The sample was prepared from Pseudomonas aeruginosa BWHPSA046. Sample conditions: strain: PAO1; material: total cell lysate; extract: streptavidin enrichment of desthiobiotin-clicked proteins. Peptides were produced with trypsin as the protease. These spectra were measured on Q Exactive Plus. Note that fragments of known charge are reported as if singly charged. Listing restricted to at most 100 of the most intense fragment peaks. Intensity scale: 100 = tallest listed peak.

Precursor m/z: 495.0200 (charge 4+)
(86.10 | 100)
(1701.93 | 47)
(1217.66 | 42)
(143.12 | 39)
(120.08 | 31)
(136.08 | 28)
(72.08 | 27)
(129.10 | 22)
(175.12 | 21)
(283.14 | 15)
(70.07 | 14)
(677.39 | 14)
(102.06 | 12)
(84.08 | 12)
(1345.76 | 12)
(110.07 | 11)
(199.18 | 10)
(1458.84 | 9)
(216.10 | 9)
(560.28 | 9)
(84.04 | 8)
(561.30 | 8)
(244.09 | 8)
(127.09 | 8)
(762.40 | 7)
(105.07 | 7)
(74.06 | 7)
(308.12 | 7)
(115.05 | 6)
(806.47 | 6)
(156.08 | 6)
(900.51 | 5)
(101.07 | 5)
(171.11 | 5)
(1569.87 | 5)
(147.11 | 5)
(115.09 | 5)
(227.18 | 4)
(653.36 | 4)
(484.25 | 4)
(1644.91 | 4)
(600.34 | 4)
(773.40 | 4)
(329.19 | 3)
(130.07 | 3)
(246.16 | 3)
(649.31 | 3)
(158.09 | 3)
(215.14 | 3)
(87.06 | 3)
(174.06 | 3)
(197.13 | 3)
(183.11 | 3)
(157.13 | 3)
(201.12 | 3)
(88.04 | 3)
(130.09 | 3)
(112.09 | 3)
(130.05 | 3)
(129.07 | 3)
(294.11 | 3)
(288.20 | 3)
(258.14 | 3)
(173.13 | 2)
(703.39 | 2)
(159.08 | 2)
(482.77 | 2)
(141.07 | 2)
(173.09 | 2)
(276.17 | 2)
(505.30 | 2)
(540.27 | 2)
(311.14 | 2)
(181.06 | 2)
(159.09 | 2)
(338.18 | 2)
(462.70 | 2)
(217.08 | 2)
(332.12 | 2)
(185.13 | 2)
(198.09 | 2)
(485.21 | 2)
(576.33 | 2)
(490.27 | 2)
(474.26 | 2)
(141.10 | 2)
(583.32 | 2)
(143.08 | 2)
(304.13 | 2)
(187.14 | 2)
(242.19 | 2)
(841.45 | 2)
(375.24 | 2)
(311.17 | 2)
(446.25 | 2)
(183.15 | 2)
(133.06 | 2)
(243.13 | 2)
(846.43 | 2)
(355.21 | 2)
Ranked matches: unassigned
Observed mass: 1976.051 Da